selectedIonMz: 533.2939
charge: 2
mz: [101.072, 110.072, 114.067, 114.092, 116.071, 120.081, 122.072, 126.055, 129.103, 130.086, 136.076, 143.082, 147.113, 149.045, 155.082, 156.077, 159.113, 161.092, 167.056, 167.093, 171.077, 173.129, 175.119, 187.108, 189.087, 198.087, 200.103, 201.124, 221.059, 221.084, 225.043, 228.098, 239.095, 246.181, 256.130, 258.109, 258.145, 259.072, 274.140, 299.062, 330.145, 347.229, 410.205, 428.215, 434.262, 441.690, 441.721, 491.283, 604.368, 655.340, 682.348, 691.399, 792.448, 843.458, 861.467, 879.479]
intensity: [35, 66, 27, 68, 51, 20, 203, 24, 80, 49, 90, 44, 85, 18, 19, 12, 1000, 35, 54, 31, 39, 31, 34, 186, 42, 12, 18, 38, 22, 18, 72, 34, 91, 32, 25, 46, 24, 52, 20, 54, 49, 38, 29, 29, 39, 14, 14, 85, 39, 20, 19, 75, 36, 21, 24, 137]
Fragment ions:
- 129.103: y1-H2O
- 130.086: y1-NH3
- 147.113: y1
- 159.113: a2
- 161.092: internal ST-CO
- 171.077: internal ST-H2O
- 173.129: internal SL-CO
- 187.108: b2
- 189.087: internal ST
- 201.124: internal SL
- 246.181: y2
- 256.130: b3-H2O
- 258.145: internal SLG
- 274.140: b3
- 347.229: y3
- 434.262: y4
- 491.283: y5
- 604.368: y6
- 691.399: y7
- 792.448: y8
- 861.467: y9-H2O
- 879.479: y9
What it could be:
1. SVSTSLGSTVK: 99%
Modified residues: none; Chemical formula: C44H80N12O18; Theoretical neutral mass: 1064.5714 Da; Precursor error: +1.8 ppm; Share of listed intensity explained: 61%; Bonds covered: 9 of 10; Protein: Ig-like domain-containing protein (AC109901.2, D3ZE07); Protein positions: 9-19; Species: Rattus norvegicus; Residues the ladder does not order: S1-V2

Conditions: The sample was sourced from Rattus norvegicus. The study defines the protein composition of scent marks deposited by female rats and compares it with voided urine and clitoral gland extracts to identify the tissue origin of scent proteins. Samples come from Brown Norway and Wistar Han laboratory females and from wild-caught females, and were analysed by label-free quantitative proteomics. Conditions of this sample: method: nanoLC-MS/MS, data-dependent acquisition, label-free. The proteins had been digested by trypsin.